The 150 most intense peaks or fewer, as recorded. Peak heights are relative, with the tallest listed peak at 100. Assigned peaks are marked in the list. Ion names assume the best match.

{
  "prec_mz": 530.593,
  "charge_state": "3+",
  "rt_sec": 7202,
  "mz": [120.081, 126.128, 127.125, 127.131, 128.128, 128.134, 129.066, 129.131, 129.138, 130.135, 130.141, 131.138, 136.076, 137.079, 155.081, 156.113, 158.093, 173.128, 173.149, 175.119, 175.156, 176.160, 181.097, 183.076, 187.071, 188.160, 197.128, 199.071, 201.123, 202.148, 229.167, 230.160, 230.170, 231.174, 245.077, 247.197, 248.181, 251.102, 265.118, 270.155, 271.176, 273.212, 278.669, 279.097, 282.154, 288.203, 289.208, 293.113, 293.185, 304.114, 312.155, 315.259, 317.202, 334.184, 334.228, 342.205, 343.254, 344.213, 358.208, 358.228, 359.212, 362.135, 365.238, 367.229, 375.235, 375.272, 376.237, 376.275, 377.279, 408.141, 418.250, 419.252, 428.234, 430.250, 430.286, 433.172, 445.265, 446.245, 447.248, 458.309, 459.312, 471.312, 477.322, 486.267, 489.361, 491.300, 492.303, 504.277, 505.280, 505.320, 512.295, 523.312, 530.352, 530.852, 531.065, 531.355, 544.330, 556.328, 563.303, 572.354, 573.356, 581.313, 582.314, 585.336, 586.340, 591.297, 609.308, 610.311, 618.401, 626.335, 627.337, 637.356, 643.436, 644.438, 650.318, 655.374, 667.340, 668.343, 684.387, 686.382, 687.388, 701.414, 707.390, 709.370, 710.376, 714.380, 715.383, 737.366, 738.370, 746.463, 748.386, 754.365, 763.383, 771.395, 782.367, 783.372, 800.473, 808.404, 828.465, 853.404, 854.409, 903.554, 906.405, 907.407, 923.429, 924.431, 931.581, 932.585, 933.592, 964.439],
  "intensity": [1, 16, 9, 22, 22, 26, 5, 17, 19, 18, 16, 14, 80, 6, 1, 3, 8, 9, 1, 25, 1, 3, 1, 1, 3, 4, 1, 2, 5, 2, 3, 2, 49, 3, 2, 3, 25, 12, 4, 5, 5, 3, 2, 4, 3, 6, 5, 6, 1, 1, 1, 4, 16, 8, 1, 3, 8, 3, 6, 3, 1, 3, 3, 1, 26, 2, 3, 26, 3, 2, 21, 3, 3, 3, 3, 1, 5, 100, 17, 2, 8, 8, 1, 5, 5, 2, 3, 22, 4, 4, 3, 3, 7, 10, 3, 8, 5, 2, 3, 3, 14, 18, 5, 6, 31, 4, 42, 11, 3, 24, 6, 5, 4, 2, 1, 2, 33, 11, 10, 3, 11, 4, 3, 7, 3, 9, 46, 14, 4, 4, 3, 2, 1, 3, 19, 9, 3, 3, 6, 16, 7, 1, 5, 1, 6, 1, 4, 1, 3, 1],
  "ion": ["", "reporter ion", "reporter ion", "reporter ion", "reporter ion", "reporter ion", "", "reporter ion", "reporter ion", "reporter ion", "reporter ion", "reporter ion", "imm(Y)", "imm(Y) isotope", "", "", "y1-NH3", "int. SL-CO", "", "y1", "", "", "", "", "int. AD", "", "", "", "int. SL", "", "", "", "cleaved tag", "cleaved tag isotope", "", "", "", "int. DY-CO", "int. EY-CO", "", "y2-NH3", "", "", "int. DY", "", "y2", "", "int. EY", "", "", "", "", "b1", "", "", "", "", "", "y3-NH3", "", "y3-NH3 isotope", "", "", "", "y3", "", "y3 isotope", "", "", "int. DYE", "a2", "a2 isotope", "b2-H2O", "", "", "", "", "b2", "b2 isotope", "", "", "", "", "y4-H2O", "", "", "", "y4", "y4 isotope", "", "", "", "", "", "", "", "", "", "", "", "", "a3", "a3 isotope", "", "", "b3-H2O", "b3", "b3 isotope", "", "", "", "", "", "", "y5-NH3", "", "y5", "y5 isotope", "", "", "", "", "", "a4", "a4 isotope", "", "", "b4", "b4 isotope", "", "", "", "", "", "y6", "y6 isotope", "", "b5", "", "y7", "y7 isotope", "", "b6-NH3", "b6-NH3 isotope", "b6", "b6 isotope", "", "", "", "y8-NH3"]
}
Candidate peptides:
  [TMT6plex]-SEYQADYESLR (confidence 99%)
PTMs: a TMT 6/10/11-plex tag on the N-terminus; Molecular formula: C66[13C]4H105N16[15N]O25; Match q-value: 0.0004; From protein: Apolipoprotein B-100 (APOB, P04114); Residues: 1600-1610; Taxon: Homo sapiens

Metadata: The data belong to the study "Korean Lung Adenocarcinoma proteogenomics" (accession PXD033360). Material from Homo sapiens was analysed. Experimental condition: material: lung tissue; clinical group: never-smoker lung adenocarcinoma without EGFR or ALK alteration; extract: tryptic peptides, high-pH reversed-phase fraction, global proteome; fraction: 8. Peptides were produced with trypsin as the protease. Precursors were fragmented using HCD; instrument: Q Exactive.